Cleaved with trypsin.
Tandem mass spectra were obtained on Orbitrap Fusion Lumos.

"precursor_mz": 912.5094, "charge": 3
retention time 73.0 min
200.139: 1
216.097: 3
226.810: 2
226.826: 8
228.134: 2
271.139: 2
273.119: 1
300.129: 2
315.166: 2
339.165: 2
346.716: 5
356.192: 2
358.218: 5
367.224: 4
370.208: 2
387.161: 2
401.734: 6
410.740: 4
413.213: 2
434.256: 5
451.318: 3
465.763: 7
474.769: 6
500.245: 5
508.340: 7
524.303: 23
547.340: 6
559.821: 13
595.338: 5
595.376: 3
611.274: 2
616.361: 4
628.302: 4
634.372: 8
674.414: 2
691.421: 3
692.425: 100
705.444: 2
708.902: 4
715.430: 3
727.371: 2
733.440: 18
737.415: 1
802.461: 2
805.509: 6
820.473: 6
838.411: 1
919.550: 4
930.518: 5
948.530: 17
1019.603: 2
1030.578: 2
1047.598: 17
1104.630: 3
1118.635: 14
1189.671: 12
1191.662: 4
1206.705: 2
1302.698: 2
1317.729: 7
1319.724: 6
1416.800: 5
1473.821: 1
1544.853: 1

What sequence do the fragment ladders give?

The precursor appears at m/z 912.5094 with charge 3+; its neutral mass is 2734.506 Da.

y series, read from the C-terminus, starting from water plus a proton (19.018):
y1 451.318: +432.300 = K(+304.21)
y2 508.340: +57.022 = G
y3 595.376: +87.036 = S
y4 692.425: +97.049 = P
y5 805.509: +113.084 = L/I
y6 919.550: +114.041 = N
y8 1104.630: +185.080 = maybe A + N, or G + Q; order not shown
y9 1191.662: +87.032 = S
y ion 1319.724: +128.062 = maybe Q, or A + G; order not shown
From the final y ion to the whole peptide (MH+): 1415.79 = residues left unassigned

Take a proton (1.007) as the start and read the b series from the N-terminus:
b1 434.256: +433.249 = E with the terminal +304.21
b2 547.340: +113.084 = L/I
b3 634.372: +87.032 = S
b4 733.440: +99.068 = V
b5 820.473: +87.033 = S
b6 948.530: +128.057 = Q
b7 1047.598: +99.068 = V
b8 1118.635: +71.037 = A
b9 1189.671: +71.036 = A
b10 1317.729: +128.058 = Q
b11 1416.800: +99.071 = V
b12 1473.821: +57.021 = G
b13 1544.853: +71.032 = A

Partial sequence: (tmtpro)-ELSVSQVAAQVGAS{185.080}NLPSGK(tmtpro). I and L are not distinguished.

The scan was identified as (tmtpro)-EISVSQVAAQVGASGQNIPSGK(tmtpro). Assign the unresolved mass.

GQ accounts for the 185.080 gap (calc. 185.080).
Calculated mass 2734.511 Da; observed 2734.506 Da.

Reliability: 98%
Ions assigned:
200.139: int QV-CO
216.097: int SQ
228.134: int QV
271.139: int AAQ
273.119: int SGQ
300.129: int GQN
315.166: int VSQ
346.716: y4++
356.192: int QNI
370.208: int QVAA
387.161: int SGQN
413.213: int GQNI
434.256: b1+
451.318: y1+
508.340: y2+
547.340: b2+
595.376: y3+
616.361: b3-H2O+
634.372: b3+
674.414: y4-H2O+
692.425: y4+
705.444: a4+
715.430: b4-H2O+
733.440: b4+
802.461: b5-H2O+
805.509: y5+
820.473: b5+
919.550: y6+
930.518: b6-H2O+
948.530: b6+
1019.603: a7+
1030.578: b7-NH3+
1047.598: b7+
1104.630: y8+
1118.635: b8+
1189.671: b9+
1191.662: y9+
1302.698: y11-NH3+
1317.729: b10+
1319.724: y11+
1416.800: b11+
1473.821: b12+
1544.853: b13+